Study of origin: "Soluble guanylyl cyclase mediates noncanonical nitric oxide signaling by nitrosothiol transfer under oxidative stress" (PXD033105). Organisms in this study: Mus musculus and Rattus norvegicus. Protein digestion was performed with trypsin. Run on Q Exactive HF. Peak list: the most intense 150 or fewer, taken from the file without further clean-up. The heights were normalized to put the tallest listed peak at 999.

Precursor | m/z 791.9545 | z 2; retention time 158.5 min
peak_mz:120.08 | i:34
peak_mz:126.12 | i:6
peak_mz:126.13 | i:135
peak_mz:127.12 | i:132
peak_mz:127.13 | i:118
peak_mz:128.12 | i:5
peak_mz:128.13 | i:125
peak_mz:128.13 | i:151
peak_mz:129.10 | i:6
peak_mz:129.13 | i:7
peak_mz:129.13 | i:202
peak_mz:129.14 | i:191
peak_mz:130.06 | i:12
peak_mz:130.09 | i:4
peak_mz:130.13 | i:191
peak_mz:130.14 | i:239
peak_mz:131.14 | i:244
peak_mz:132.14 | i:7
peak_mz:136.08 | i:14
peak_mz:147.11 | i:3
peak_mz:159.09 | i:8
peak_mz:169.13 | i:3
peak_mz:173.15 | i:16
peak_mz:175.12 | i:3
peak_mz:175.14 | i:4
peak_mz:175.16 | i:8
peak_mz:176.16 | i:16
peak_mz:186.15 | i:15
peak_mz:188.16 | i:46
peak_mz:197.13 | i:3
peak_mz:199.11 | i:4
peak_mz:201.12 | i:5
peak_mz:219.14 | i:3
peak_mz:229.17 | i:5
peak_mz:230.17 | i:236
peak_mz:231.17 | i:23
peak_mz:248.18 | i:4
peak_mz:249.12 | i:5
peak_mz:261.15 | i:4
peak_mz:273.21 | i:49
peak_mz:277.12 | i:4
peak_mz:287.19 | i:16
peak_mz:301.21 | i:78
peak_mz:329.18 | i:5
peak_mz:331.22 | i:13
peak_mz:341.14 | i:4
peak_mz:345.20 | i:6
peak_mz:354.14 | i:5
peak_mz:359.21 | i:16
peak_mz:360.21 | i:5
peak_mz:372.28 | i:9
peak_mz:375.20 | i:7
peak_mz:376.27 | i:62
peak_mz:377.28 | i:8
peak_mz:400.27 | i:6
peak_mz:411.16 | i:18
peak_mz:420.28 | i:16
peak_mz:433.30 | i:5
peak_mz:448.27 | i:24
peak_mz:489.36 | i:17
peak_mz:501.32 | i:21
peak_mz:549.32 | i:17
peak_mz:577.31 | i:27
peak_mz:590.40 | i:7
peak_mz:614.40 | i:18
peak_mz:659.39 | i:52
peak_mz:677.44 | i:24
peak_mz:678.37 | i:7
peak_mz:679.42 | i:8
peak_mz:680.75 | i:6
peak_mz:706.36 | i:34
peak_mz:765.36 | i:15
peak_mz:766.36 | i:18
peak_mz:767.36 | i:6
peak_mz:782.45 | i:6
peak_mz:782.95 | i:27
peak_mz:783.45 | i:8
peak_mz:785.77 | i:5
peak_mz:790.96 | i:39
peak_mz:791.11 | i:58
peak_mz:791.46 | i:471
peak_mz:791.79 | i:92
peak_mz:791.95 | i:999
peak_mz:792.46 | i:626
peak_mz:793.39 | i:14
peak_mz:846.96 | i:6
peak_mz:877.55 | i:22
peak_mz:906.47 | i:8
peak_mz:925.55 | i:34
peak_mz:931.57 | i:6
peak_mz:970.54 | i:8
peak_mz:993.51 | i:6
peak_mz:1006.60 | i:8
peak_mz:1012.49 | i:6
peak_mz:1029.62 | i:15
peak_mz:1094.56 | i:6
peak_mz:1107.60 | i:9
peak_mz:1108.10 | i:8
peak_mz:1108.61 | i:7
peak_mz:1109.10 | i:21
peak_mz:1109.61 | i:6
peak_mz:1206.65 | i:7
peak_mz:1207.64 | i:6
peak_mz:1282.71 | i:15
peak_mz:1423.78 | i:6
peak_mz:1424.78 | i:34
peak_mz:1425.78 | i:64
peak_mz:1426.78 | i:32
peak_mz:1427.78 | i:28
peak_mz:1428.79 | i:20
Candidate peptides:
1. [TMT6plex]-AFEESLSTLK[TMT6plex] (prob. 99%)
Intensity explained: 74%
Bonds covered: 8 of 9
Ion assignments: 120.08 [imm. F] | 126.12 [tag reporter] | 126.13 [tag reporter] | 127.12 [tag reporter] | 127.13 [tag reporter] | 128.12 [tag reporter] | 128.13 [tag reporter] | 128.13 [tag reporter] | 129.13 [tag reporter] | 129.13 [tag reporter] | 129.14 [tag reporter] | 130.13 [tag reporter] | 130.14 [tag reporter] | 131.14 [tag reporter] | 132.14 [tag reporter M+1] | 230.17 [cleaved tag] | 231.17 [cleaved tag M+1] | 273.21 [a1] | 301.21 [b1] | 376.27 [y1] | 377.28 [y1 M+1] | 420.28 [a2] | 448.27 [b2] | 489.36 [y2] | 549.32 [a3] | 577.31 [b3] | 590.40 [y3] | 677.44 [y4] | 678.37 [a4] | 706.36 [b4] | 782.95 [p-H2O^2] | 783.45 [p-H2O^2 M+1] | 791.95 [p^2] | 792.46 [p^2 M+1] | 877.55 [y6] | 906.47 [b6] | 993.51 [b7] | 1006.60 [y7] | 1094.56 [b8] | 1282.71 [y9]